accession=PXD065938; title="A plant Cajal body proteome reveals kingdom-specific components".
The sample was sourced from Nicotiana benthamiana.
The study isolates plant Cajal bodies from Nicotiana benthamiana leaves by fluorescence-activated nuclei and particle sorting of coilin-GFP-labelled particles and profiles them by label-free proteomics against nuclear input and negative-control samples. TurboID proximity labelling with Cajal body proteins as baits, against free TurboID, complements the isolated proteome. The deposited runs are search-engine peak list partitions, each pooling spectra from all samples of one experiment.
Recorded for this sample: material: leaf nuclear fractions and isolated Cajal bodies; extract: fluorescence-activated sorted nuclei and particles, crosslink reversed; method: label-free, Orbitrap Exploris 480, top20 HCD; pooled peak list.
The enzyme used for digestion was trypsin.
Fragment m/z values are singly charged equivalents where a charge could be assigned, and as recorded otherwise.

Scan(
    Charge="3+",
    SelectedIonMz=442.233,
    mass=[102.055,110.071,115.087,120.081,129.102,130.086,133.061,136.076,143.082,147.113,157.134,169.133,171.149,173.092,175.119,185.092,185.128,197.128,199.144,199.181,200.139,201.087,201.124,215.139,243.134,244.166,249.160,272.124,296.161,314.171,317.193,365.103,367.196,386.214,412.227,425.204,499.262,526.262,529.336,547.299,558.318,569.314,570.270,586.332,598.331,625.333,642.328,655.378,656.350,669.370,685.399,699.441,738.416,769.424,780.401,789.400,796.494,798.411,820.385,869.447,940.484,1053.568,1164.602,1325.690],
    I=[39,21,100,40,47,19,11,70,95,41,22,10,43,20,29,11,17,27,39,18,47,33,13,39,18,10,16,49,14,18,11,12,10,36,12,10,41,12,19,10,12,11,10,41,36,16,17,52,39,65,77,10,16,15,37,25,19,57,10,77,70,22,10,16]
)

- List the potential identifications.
  AAELAAEAVSHAGK
Confidence: 99%

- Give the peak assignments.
  115.087 (a2+); 143.082 (b2+); 869.447 (y9+); 940.484 (y10+); 669.370 (y7+); 798.411 (y8+); 272.124 (b3+); 129.102 (y1-H2O+); 147.113 (y1+); 499.262 (y5+); 102.055 (imm E); 780.401 (y8-H2O+); 598.331 (y6+); 1053.568 (y11+); 110.071 (imm H); 130.086 (y1-NH3+); 314.171 (int(AEL)); 296.161 (int(AEL-H2O)); 412.227 (y4+); 1164.602 (y12-H2O+); 367.196 (b4-H2O+)

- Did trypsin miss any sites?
  None present.

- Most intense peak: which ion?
  m/z 115.087 corresponds to a2+, i.e. the first 2 residues (AA), charge 1+, minus CO.